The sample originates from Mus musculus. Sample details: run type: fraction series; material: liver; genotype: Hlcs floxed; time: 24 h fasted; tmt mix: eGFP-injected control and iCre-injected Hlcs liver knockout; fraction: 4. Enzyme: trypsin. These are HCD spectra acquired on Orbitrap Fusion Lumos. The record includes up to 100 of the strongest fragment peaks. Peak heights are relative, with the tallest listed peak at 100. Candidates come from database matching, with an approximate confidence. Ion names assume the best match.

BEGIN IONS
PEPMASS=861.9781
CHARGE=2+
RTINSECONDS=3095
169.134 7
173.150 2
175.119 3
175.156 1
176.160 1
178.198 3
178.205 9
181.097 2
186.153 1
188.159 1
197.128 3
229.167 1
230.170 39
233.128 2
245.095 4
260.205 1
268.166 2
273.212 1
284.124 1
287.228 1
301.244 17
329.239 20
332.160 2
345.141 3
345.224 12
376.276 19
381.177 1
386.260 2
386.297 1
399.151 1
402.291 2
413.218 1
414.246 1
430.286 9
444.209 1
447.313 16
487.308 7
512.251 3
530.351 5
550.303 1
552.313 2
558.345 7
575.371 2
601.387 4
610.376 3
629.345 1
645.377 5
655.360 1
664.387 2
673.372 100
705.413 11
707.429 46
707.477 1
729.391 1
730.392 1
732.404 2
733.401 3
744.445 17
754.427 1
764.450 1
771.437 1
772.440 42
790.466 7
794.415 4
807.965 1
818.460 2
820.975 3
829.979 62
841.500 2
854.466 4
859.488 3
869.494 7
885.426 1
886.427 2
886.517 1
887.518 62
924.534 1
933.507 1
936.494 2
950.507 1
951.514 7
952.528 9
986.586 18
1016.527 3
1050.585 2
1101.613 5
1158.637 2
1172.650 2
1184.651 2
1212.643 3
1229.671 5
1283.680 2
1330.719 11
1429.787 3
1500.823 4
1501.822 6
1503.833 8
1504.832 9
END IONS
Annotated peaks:
376.276,y1
447.313,y2
610.376,y3
707.429,y4
854.466,y5
951.514,y6
1050.585,y7
329.239,b1
430.286,b2
487.308,b3
558.345,b4
673.372,b5
772.440,b6
869.494,b7
1016.527,b8
790.466,y5-CH4SO
887.518,y6-CH4SO
986.586,y7-CH4SO
1101.613,y8-CH4SO
1172.650,y9-CH4SO
1229.671,y10-CH4SO
1330.719,y11-CH4SO
655.360,b5-H2O
754.427,b6-H2O
952.528,b8-CH4SO
1212.643,b10-CH4SO
1283.680,b11-CH4SO
301.244,a1
402.291,a2
530.351,a4
645.377,a5
744.445,a6
841.500,a7
829.979,p-CH4SO²⁺
169.134,internal-VP-CO
197.128,internal-VP
245.095,internal-PM[Oxidation]
332.160,internal-PYA
345.141,internal-TGAD
230.170,tag ion
Putative peptide: [TMT6plex]-VTGADVPM[Oxidation]PYAK[TMT6plex] 99%
Mods: a TMT 6/10/11-plex tag on the N-terminus, oxidation on M8 and a TMT 6/10/11-plex tag on K12
Calculated mass: 1721.9428 Da
Explained intensity: 80%
Bonds covered: 11 of 11
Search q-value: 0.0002
Measured neutral mass: 1721.942 Da